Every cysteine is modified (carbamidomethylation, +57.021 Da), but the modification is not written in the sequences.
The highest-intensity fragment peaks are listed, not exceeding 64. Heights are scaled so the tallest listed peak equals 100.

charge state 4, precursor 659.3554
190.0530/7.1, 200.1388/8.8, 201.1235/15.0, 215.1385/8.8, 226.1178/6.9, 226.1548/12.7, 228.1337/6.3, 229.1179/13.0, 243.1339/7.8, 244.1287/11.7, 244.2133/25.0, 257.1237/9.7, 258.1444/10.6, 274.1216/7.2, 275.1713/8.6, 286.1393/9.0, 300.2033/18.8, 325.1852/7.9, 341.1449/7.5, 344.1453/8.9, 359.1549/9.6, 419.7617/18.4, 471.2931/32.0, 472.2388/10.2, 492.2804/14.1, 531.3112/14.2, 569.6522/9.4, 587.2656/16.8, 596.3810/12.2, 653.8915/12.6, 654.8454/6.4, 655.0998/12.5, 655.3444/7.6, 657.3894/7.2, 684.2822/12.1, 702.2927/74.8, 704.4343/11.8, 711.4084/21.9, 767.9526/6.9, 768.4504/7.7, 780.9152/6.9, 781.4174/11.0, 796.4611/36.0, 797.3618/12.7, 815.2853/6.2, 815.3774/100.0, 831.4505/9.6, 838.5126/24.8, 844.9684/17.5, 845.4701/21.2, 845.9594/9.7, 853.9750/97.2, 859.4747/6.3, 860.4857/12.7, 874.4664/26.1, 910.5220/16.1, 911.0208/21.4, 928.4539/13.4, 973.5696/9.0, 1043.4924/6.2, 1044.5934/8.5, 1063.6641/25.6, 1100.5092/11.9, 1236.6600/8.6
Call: KDDLDDLLDGLDDKPKPAAKPVQK [0.99]
Elemental formula: C115H192N30O40; Theoretical neutral mass: 2633.3912 Da; Mass error: +0.5 ppm; Bonds covered: 16 of 23; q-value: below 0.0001; Protein match: LIM zinc finger domain containing protein (EHI_022960, C4LUK9); Position in protein: 125-148; Taxon: Entamoeba histolytica; Residues whose order the peaks leave open: K1-D2, P15-K16, P17-K20, P21-V22, Q23-K24
Matched peaks: {"y2+": 275.1713, "y4+": 471.2931, "y8+": 838.5126, "y8++": 419.7617, "y10+": 1063.6641, "y11++": 596.3810, "y12++": 653.8915, "y13++": 711.4084, "y14++": 767.9526, "y15++": 796.4611, "y15+++": 531.3112, "y16++": 853.9750, "y16+++": 569.6522, "y17++": 910.5220, "b2+": 244.1287, "b3+": 359.1549, "b4+": 472.2388, "b5+": 587.2656, "b6+": 702.2927, "b7+": 815.3774, "b8+": 928.4539, "b9+": 1043.4924, "b10+": 1100.5092, "y2-NH3+": 258.1444, "y16-H2O++": 844.9684, "y16-NH3++": 845.4701, "b2-H2O+": 226.1178, "b3-H2O+": 341.1449, "b6-H2O+": 684.2822, "b7-H2O+": 797.3618, "parent-H2O++++": 654.8454, "parent-NH3++++": 655.0998, "AK internal": 200.1388, "DL-CO internal": 201.1235, "KP internal": 226.1548, "VQ internal": 228.1337, "DL internal": 229.1179, "LDG internal": 286.1393, "PVQ internal": 325.1852, "DDL internal": 344.1453, "y14++ isotope": 768.4504, "y17++ isotope": 911.0208}

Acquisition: organism=Entamoeba histolytica HM-1:IMSS. Sample conditions: strain: HM-1:IMSS; material: trophozoites; genotype: HA-EhRacM overexpression; treatment: DSP crosslinking; medium: BIS medium; extract: anti-HA co-immunoprecipitation eluate. The protein sample was treated with trypsin for digestion. The spectra were recorded on Orbitrap Fusion Lumos.